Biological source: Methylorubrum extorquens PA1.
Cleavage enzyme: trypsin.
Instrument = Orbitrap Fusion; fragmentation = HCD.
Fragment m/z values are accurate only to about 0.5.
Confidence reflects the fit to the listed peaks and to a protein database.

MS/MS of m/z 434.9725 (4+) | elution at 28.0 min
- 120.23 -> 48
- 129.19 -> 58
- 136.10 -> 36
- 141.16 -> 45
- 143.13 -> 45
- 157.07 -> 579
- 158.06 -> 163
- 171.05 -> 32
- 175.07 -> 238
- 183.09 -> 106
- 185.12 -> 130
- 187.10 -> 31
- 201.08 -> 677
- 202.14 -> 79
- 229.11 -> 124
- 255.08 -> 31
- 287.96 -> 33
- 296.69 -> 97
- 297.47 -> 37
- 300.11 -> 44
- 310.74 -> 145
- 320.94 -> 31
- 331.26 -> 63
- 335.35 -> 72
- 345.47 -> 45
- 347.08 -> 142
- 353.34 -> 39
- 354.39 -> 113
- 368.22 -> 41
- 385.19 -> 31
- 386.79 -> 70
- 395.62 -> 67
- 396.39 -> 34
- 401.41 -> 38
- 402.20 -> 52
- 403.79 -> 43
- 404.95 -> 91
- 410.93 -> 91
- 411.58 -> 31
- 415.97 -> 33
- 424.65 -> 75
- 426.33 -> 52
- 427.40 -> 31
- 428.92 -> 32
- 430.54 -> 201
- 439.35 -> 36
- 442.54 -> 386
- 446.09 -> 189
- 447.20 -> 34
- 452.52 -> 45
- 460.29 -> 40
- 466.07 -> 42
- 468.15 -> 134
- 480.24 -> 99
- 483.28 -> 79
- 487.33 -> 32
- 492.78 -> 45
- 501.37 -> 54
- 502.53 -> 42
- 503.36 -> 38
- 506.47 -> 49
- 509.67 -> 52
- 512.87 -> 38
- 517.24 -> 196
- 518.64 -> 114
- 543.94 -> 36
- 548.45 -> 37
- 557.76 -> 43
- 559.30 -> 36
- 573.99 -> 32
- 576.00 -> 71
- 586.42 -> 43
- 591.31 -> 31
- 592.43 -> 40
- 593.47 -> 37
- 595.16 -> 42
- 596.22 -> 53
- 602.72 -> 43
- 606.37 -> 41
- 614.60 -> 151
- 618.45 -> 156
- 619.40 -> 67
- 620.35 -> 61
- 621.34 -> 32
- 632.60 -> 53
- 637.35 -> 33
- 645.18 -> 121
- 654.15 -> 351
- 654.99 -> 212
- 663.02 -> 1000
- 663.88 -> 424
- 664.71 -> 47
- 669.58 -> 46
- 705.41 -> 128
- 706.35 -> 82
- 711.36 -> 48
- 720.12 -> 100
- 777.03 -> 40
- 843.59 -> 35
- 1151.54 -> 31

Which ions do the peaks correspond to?
y(1)+ (175.07); y(3)+ (347.08); y(4)+ (446.09); y(5)+ (517.24); y(6)+ (618.45); y(7)+ (705.41); y(11)++ (614.60); y(12)++ (663.02); y(12)+++ (442.54); y(13)+++ (480.24); y(14)++ (777.03); y(14)+++ (518.64); b(2)+ (185.12); b(3)+ (300.11); a(2)+ or y(1)-H2O+ (157.07); prec-H2O++++ (430.54); y(4)+ M+1 (447.20); y(6)+ M+1 (619.40)

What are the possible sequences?
ALDLPNRDHSTAVGDR
Probability correct: 0.99

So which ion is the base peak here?
That peak, m/z 663.02, is y(12)++: the last 12 residues (PNRDHSTAVGDR), charge 2+.

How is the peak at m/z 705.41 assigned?
The signal at m/z 705.41 is annotated y(7)+: the last 7 residues (STAVGDR), charge 1+.

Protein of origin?
Alpha/beta hydrolase (KEC54_01795, A0AAX3WFW1), residues 229 to 244; it is shared, with other genes numbering 2.

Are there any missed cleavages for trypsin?
1 found, after R7.